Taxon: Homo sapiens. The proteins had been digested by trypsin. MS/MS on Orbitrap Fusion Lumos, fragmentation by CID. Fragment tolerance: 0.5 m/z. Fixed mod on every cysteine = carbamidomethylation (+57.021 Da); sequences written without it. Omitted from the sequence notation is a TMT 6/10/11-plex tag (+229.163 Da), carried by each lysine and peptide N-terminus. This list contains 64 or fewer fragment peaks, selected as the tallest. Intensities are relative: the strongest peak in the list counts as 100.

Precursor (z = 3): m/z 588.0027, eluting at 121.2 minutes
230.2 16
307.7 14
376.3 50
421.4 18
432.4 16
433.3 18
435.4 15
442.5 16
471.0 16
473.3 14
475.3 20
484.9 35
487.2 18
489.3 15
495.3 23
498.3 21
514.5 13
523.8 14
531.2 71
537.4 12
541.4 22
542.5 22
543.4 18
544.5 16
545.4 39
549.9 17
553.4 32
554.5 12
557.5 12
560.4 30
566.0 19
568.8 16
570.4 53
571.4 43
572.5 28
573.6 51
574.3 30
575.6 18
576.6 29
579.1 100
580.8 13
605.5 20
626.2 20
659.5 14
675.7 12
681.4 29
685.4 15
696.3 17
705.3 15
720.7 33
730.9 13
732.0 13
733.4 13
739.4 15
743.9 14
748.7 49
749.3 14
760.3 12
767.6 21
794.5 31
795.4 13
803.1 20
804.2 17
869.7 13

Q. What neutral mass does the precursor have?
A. 1760.986 Da [(m/z − 1.00728) × 3].

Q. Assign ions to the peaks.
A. 553.4 = y4, 681.4 = y5 +Q, 869.7 = b6, 435.4 = b6++, 484.9 = b7++ +V, 541.4 = b8++ +I, 605.5 = b9++ +Q, 685.4 = b4 or b10++, 794.5 = y6 or b12++, 554.5 = y4 iso1

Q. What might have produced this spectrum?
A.
1. LRDAAIVIQCAFR - 95%

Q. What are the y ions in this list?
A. y4 and y5.